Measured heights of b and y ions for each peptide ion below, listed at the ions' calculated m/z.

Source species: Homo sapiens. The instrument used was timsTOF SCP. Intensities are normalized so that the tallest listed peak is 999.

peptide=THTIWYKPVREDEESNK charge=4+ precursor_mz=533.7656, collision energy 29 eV
239.114 : 224 b2, 261.156 : 314 y2, 320.166 : 207 b5(2+), 340.162 : 367 b3, 348.188 : 224 y3,
453.246 : 124 b4, 465.745 : 999 b7(2+), 477.230 : 114 y4, 503.725 : 233 y8(2+), 553.260 : 272 y9(2+),
601.786 : 85 y10(2+), 606.273 : 143 y5, 639.325 : 280 b5, 665.833 : 284 y11(2+), 747.365 : 282 y12(2+),
802.388 : 158 b6, 840.405 : 275 y13(2+), 896.947 : 287 y14(2+)

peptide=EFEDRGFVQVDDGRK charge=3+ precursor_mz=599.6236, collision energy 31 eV
277.118 : 226 b2, 345.182 : 430 y6(2+), 360.235 : 328 y3, 409.212 : 773 y7(2+), 441.193 : 383 b7(2+),
475.262 : 314 y4, 590.289 : 999 y5, 638.841 : 343 y11(2+), 689.358 : 354 y6, 696.355 : 416 y12(2+),
760.876 : 882 y13(2+), 817.416 : 146 y7, 881.379 : 343 b7, 916.485 : 277 y8, 980.447 : 310 b8,
1108.506 : 438 b9

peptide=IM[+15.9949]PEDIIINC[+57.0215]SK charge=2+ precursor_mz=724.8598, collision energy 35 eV
261.127 : 999 b2, 358.180 : 772 b3, 487.222 : 326 b4, 508.218 : 920 y4, 621.302 : 781 y5,
734.387 : 514 y6, 847.471 : 633 y7, 962.498 : 317 y8, 1188.593 : 613 y10, 1302.607 : 791 b11

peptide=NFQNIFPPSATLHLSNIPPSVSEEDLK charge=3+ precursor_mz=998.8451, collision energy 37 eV
390.177 : 419 b3, 504.220 : 511 b4, 504.266 : 276 y4, 550.777 : 396 y10(2+), 617.304 : 732 b5,
707.857 : 382 y13(2+), 720.341 : 566 y6, 764.373 : 999 b6, 834.431 : 419 b15(2+), 947.994 : 617 b17(2+),
1100.547 : 198 y10, 1116.081 : 309 y21(2+), 1116.547 : 465 b10, 1189.616 : 235 y22(2+)

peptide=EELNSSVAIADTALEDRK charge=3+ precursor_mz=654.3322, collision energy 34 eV
259.092 : 733 b2, 303.214 : 672 y2, 372.177 : 627 b3, 418.241 : 605 y3, 474.243 : 544 y8(2+),
486.219 : 422 b4, 509.762 : 805 y9(2+), 547.283 : 539 y4, 566.304 : 749 y10(2+), 601.822 : 999 y11(2+),
651.357 : 621 y12(2+), 660.284 : 111 b6, 660.367 : 366 y5, 694.873 : 855 y13(2+), 731.405 : 611 y6,
738.389 : 943 y14(2+), 759.352 : 466 b7, 795.410 : 616 y15(2+), 830.389 : 300 b8, 832.452 : 461 y7,
851.952 : 339 y16(2+), 916.473 : 594 y17(2+), 943.473 : 200 b9, 947.479 : 361 y8, 1018.516 : 527 y9,
1131.600 : 483 y10

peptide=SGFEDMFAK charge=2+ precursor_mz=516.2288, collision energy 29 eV
218.150 : 507 y2, 292.129 : 467 b3, 365.218 : 720 y3, 421.172 : 383 b4, 496.259 : 234 y4,
536.199 : 428 b5, 611.286 : 935 y5, 667.239 : 512 b6, 740.328 : 999 y6, 814.308 : 234 b7,
887.397 : 517 y7, 944.418 : 353 y8